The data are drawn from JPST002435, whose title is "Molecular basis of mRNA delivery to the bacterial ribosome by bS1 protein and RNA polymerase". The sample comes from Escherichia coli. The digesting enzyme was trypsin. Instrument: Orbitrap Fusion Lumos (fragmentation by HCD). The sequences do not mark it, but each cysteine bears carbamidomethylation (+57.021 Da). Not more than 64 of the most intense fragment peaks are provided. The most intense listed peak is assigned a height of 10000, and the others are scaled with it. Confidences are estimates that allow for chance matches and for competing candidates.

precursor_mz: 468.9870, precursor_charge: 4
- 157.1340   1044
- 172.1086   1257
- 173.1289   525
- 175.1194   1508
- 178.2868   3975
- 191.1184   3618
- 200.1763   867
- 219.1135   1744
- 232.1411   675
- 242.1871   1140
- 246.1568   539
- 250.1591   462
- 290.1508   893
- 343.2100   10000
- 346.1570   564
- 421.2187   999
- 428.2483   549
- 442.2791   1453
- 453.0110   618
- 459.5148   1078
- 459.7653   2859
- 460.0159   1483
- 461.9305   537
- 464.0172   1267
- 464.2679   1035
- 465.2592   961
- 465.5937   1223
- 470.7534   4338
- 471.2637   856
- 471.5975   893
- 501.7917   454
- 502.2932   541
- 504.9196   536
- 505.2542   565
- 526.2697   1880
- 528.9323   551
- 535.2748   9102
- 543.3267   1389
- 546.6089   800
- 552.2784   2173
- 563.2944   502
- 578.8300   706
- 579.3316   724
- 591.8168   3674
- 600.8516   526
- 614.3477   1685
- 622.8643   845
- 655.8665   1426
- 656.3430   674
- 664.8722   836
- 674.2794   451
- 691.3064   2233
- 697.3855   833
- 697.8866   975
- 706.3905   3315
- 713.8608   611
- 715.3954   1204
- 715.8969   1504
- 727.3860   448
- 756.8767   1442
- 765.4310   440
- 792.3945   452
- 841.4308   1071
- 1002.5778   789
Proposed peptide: AFAASNELEVNATHKDR
Chance of being right: 99%
Other possibilities: none in contention
Modified residues: none; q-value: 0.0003; From protein: Aconitate hydratase A (acnA, P25516); Observed mass: 1871.919 Da; Stretches of unproven order: A1-F2, S5-E7, T13-K15
Marked peaks: 535.2748 is y9^2; 470.7534 is y8^2; 591.8168 is y10^2; 191.1184 is a2; 691.3064 is b7; 552.2784 is y15^3; 526.2697 is y9-18^2; 219.1135 is b2; 175.1194 is y1; 756.8767 is y13^2; 841.4308 is y7; 421.2187 is y7^2; 290.1508 is b3; 656.3430 is y5; 505.2542 is y13^3+i; 504.9196 is y13^3; 792.3945 is b15^2; 674.2794 is b7-17; 727.3860 is y6